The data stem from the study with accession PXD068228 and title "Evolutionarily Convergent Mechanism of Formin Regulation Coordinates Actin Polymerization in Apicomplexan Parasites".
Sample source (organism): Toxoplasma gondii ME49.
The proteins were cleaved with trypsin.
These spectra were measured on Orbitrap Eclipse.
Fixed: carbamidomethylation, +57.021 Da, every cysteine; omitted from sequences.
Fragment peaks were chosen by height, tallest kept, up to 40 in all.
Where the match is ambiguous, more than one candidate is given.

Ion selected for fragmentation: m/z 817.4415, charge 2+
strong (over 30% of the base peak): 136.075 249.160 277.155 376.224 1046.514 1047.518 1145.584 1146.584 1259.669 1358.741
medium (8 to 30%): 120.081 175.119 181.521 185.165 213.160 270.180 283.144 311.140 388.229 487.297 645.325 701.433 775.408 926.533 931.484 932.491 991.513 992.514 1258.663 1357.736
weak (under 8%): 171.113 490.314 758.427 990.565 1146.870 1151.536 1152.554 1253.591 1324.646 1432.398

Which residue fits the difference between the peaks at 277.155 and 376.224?
Here the gap is 99.069, a match for valine (V) with its residue mass of 99.068.

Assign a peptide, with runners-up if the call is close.
1. YLVIVDDDTLVNVR (very strong, 99%)

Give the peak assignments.
136.075 imm Y, 175.119 y1, 185.165 internal LV-CO, 213.160 internal LV, 249.160 a2, 277.155 b2, 376.224 b3, 388.229 y3, 487.297 y4, 701.433 y6, 931.484 y8, 1046.514 y9, 1145.584 y10, 1258.663 y11, 1357.736 y12

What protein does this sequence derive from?
N-acetylgalactosaminide beta-1,3-galactosyltransferase (TGME49_239752, S8FAQ9), residues 534 to 547.

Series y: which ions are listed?
y1, y3, y4, y6, y8, y9, y10, y11 and y12.

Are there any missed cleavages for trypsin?
Zero missed sites.

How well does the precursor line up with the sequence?
With a calculated m/z of 817.4434, the error comes to -2.3 ppm.